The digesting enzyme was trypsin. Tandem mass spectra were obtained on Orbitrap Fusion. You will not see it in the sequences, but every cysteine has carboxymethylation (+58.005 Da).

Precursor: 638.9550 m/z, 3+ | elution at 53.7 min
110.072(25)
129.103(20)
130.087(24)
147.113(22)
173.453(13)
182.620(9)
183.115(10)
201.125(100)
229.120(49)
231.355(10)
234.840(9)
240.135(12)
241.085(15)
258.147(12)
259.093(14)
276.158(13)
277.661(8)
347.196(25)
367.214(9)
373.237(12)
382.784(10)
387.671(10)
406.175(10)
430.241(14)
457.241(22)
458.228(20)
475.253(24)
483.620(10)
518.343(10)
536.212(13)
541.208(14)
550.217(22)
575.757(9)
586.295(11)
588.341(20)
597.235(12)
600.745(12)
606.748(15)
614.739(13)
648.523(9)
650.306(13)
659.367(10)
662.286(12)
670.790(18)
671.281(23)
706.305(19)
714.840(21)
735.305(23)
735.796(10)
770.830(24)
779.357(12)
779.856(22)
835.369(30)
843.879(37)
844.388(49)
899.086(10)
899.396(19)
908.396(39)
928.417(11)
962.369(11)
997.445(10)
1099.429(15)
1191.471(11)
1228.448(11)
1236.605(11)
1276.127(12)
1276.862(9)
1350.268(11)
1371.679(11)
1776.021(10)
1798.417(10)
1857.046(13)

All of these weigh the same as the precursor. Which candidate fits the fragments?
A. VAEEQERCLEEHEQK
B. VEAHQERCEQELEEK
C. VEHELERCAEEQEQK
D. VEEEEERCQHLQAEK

D
Matched b and y fragment ions: 2 for A, 5 for B, 4 for C and 11 for D.

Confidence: 0.99
Peaks accounted for: 110.072 = imm H; 129.103 = y1-H2O; 130.087 = y1-NH3; 147.113 = y1; 201.125 = a2; 229.120 = b2; 241.085 = internal EE-H2O; 258.147 = y2-H2O; 259.093 = internal EE; 276.158 = y2; 347.196 = y3; 457.241 = y4-H2O; 458.228 = y4-NH3; 475.253 = y4; 588.341 = y5; 650.306 = y10 2+; 714.840 = y11 2+; 770.830 = y12-NH3 2+; 779.357 = y12 2+; 779.856 = y12 2+ 13C; 835.369 = y13-NH3 2+; 843.879 = y13 2+; 844.388 = y13 2+ 13C; 899.396 = y14-H2O 2+; 908.396 = y14 2+; 997.445 = y8-NH3